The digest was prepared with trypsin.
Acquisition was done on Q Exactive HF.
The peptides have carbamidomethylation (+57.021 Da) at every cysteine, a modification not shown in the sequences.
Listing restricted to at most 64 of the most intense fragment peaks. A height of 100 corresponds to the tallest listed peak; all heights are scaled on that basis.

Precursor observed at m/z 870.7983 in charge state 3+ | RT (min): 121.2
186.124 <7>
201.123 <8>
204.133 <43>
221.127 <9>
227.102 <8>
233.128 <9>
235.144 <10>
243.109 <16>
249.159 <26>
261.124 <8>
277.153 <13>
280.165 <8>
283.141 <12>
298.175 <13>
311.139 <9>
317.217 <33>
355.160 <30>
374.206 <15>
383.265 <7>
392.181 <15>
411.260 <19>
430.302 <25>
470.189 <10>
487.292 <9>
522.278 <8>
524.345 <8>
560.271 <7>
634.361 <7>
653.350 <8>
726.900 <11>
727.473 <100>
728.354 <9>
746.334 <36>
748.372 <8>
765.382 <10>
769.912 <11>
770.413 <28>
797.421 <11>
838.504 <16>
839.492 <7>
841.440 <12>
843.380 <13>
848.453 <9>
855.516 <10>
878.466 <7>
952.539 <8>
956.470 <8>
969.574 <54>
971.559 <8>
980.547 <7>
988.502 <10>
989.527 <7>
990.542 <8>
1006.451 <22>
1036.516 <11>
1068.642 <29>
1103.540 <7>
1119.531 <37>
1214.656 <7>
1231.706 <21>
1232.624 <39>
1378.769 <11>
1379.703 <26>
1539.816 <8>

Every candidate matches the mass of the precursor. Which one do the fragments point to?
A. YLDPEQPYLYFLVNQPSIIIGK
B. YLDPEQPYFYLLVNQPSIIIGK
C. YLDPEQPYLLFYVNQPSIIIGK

Answer: C

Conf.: 0.99
Annotated peaks: 204.133: y(2) +GK, 317.217: y(3) +I, 430.302: y(4) +I, 727.473: y(7) +PSI, 855.516: y(8) +Q, 969.574: y(9) +N, 1068.642: y(10) +V, 1231.706: y(11) +Y, 1378.769: y(12) +F, 277.153: b(2) +YL, 392.181: b(3) +D, 746.334: b(6) +PEQ, 843.380: b(7) +P, 1006.451: b(8) +Y, 1119.531: b(9) +L, 1232.624: b(10) +L, 1379.703: b(11) +F, 186.124: y(2)-18, 838.504: y(8)-17, 952.539: y(9)-17, 1214.656: y(11)-17, 249.159: a(2), 201.123: SI internal, 227.102: PE internal, 233.128: PY-28 internal, 243.109: NQ internal, 261.124: PY internal, 280.165: PSI-18 internal, 283.141: FY-28 internal, 298.175: PSI internal, 311.139: FY internal, 355.160: PEQ internal, 374.206: PYL internal, 411.260: PSII internal, 470.189: DPEQ internal, 487.292: PYLL internal, 524.345: PSIII internal, 634.361: PYLLF internal, 797.421: PYLLFY internal